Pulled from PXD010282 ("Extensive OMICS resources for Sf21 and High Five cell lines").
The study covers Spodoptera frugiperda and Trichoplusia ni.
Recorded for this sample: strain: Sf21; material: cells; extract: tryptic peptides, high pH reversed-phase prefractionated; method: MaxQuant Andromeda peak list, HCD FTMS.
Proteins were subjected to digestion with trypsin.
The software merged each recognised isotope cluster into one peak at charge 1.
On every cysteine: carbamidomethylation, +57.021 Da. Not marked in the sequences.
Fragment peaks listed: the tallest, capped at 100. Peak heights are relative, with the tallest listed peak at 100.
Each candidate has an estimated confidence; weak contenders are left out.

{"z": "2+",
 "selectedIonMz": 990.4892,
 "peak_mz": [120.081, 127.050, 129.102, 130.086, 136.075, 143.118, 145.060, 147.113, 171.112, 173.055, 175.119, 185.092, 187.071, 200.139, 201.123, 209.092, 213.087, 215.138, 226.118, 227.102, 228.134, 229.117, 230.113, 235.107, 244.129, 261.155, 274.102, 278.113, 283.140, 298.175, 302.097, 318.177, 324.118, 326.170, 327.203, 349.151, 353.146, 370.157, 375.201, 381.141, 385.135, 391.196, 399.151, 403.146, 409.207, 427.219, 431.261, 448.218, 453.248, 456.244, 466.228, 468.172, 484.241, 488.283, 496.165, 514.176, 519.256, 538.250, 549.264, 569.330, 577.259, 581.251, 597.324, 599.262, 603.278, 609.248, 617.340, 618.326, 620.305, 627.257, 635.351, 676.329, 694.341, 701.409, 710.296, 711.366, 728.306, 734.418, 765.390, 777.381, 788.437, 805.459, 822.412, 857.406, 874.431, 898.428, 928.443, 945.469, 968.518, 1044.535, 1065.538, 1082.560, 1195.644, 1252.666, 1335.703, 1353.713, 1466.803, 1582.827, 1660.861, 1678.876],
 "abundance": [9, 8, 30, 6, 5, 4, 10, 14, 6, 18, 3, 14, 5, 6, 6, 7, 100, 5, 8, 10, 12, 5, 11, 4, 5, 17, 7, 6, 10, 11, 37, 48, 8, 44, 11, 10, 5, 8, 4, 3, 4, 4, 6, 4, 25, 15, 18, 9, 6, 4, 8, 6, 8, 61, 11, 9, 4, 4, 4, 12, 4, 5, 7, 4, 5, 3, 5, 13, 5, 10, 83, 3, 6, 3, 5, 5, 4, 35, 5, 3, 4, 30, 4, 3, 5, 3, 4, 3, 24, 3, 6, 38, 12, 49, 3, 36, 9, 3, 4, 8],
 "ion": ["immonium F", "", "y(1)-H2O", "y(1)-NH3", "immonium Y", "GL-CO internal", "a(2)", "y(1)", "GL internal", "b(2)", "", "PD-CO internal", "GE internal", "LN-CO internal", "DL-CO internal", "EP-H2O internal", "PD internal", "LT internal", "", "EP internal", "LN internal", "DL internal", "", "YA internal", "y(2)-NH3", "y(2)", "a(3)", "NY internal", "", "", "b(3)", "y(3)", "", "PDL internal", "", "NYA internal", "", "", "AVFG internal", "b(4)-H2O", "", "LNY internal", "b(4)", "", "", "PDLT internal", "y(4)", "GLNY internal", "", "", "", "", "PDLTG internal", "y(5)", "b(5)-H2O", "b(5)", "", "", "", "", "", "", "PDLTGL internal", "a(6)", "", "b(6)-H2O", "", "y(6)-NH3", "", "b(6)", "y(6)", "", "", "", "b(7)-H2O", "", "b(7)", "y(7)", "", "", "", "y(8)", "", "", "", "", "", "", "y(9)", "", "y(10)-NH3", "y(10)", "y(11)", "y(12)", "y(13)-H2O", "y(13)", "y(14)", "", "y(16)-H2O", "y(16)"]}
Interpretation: N[Deamidated]GEPDLTGLNYAVFGLGNK
Reliability: near certain, 98%
Calculated monoisotopic mass: 1978.9636 Da; Precursor mass error: +0.1 ppm; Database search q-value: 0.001; Measured neutral mass: 1978.964 Da; Residues whose order the peaks leave open: N1-G2